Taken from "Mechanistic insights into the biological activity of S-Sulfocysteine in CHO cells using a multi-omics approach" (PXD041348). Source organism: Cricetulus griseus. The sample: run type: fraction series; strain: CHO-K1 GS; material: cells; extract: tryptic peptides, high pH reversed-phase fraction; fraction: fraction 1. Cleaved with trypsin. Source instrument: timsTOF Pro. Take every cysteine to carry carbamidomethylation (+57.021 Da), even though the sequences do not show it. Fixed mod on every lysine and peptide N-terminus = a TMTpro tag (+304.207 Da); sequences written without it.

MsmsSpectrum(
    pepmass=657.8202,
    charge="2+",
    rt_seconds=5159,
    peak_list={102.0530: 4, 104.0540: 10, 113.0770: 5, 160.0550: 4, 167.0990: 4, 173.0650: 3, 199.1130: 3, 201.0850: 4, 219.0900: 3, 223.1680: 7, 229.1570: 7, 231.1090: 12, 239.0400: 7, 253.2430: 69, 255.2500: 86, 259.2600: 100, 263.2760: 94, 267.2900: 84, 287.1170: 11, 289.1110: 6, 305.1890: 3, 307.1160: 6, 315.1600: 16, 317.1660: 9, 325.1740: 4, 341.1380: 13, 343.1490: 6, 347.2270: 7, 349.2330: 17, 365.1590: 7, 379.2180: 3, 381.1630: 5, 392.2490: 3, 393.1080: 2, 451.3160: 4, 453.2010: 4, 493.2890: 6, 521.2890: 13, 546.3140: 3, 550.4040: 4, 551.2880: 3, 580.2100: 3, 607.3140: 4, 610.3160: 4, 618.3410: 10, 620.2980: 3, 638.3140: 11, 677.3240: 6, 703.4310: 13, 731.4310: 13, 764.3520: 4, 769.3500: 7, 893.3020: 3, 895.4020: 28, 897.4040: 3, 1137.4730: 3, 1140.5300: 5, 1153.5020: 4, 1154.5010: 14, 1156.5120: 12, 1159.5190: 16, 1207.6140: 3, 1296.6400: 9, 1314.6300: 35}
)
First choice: DMSMLEER
Probability: 90%
Modifications: only the fixed ones | Formula: C47[13C]7H92N12[15N]2O19S2 | Share of listed intensity explained: 13% | Bond coverage: 5 of 7 | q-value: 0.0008
Fragment ions: 1314.6300 precursor, 895.4020 y7, 638.3140 b3, 104.0540 imm(M), 769.3500 b4, 677.3240 y5, 1140.5300 b7, 764.3520 y6, 610.3160 a3, 551.2880 b2, 620.2980 b3-H2O, 392.2490 a1